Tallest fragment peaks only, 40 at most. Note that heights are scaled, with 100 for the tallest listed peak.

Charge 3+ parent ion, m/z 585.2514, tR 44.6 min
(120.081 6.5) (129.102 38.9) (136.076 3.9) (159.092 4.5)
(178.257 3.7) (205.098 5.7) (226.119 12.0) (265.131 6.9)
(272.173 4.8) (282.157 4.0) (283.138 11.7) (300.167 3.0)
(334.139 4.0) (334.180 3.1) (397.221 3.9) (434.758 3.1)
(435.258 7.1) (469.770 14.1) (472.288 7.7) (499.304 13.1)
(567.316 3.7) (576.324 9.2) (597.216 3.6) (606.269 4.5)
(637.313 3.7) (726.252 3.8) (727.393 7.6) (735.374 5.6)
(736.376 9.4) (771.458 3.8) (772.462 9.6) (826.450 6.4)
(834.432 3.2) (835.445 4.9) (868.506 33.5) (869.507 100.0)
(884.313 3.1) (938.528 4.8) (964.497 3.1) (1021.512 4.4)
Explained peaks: none made
Potential peptides: no peptide assigned
Measured neutral mass: 1752.732 Da

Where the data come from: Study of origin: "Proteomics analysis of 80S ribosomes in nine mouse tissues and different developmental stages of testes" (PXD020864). The material is from Mus musculus. Experimental condition: material: testis; time: 4 weeks postnatal; extract: 80S ribosome (monosome) proteins. Protease for the digest: trypsin. Instrument and fragmentation method: Orbitrap Fusion Lumos, HCD.